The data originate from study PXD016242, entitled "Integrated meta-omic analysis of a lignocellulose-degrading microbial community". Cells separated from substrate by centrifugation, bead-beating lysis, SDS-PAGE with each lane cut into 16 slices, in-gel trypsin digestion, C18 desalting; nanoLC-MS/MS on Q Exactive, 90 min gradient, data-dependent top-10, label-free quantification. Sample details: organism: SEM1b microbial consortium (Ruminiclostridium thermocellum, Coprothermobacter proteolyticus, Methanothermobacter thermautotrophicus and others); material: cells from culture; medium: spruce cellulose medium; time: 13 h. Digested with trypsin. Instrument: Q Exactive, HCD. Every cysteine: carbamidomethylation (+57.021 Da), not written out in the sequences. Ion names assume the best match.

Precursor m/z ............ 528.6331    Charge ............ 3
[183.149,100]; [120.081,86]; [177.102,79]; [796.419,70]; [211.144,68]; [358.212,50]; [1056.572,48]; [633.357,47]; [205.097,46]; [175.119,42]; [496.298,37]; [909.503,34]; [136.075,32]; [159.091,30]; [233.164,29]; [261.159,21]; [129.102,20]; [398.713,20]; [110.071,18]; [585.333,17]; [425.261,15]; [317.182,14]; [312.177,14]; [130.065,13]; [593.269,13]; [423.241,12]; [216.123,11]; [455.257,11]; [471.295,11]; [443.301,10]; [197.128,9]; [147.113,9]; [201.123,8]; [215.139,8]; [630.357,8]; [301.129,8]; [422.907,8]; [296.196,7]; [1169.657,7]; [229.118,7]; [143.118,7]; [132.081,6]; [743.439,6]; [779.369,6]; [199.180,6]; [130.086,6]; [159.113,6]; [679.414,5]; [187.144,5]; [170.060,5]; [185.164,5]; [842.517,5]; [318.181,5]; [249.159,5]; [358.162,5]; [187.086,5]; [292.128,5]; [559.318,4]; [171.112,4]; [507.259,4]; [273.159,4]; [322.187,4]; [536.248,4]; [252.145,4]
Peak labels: 110.071 imm H, 120.081 imm F, 136.075 imm Y, 175.119 y1, 177.102 a2, 183.149 internal-IP-28, 187.086 b2-18, 205.097 b2, 211.144 internal-IP, 233.164 internal-FI-28, 261.159 internal-FI, 301.129 internal-YH, 312.177 y2, 317.182 y5^2, 318.181 b3, 322.187 internal-HAL, 358.212 internal-FIP, 398.713 y6^2, 422.907 y10^3, 423.241 y10^3 M+1, 425.261 y3, 455.257 y7^2, 471.295 internal-FIPI, 496.298 y4, 585.333 y9^2, 633.357 y5, 796.419 y6, 909.503 y7, 1056.572 y8, 1169.657 y9
Best hit: GFIPIFIYHALHR
ID confidence: 99%
Mods: none
Molecular formula: C79H114N20O15
Mass error: +0.1 ppm
Bonds covered: 11 of 12
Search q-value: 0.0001
Neutral mass: 1582.877 Da
Order taken from the database: G1-F2